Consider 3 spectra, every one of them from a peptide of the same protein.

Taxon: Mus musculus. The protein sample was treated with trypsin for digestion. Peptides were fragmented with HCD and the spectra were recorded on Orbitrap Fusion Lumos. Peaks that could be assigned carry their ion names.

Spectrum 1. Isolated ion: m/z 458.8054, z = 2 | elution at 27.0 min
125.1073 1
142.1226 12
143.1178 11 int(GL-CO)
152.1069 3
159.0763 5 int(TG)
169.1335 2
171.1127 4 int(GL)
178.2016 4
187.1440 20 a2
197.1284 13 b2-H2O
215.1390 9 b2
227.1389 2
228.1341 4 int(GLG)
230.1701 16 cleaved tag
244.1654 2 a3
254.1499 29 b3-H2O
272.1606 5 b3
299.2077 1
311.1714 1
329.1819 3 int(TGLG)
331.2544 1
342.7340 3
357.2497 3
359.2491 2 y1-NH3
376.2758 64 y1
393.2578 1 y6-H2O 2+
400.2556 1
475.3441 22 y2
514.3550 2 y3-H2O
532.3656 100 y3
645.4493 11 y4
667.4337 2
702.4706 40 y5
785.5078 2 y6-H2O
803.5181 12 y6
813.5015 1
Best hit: ITGLGVK(tmt)
Confidence: high

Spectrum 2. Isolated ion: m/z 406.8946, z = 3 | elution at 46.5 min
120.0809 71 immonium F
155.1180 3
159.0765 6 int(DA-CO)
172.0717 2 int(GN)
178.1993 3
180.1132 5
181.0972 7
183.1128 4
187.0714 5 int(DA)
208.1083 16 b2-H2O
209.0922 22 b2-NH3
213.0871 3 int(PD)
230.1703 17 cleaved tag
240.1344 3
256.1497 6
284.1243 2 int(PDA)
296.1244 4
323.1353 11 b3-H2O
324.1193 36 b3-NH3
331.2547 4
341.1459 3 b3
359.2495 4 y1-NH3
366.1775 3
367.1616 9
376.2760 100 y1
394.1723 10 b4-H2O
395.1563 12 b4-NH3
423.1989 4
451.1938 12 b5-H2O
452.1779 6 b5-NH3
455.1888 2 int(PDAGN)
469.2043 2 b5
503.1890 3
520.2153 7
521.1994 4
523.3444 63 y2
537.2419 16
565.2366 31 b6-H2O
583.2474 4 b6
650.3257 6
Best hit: QPDAGNIFK(tmt)
Confidence: high

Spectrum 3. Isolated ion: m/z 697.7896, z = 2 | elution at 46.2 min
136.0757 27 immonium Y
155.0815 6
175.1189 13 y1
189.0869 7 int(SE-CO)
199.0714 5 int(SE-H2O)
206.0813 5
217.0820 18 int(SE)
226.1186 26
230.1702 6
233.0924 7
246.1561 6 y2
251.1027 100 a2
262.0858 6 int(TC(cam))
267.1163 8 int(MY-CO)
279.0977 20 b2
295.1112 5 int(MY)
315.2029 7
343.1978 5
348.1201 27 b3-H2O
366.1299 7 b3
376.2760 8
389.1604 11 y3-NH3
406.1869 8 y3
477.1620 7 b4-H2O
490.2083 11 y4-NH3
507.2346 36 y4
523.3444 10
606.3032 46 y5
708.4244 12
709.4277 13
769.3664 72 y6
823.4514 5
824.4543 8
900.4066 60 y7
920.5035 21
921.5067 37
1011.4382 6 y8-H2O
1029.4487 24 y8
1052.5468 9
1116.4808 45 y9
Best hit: DYSEMYVTC(cam)AR
Confidence: high

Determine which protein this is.
Regucalcin (Rgn, Q64374).

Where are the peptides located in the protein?
DYSEMYVTCAR (254-264), QPDAGNIFK (275-283), ITGLGVK (284-290).

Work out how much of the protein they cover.
9% of the sequence (27 out of 299 residues).